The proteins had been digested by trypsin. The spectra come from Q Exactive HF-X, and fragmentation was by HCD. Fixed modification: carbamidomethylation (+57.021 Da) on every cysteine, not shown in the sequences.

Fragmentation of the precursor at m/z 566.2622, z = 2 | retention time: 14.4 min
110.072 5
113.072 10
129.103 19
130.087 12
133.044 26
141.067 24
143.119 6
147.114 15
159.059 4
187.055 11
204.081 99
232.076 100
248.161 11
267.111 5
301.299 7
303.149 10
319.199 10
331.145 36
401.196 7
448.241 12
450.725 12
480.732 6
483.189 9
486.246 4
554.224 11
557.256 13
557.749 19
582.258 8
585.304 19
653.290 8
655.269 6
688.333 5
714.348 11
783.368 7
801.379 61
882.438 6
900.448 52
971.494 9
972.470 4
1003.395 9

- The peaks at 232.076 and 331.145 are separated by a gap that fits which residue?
  Measured gap 99.069 versus residue mass 99.068: a match to valine (V).

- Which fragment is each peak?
  147.114: y1, 248.161: y2, 319.199: y3, 448.241: y4, 585.304: y5, 714.348: y6, 801.379: y7, 401.196: y7 2+, 900.448: y8, 450.725: y8 2+, 971.494: y9, 486.246: y9 2+, 232.076: b2, 331.145: b3, 129.103: y1-H2O, 130.087: y1-NH3, 783.368: y7-H2O, 882.438: y8-H2O, 133.044: a1, 204.081: a2, 303.149: a3, 557.256: precursor-H2O 2+, 557.749: precursor-NH3 2+, 267.111: internal EH, 483.189: internal SEHE, 110.072: immonium H

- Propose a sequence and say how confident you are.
  CAVSEHEATK
Confidence: 99%

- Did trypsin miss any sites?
  None present.

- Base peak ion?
  The peak at m/z 232.076 comes from b2, that is, the first 2 residues (CA), charge 1+.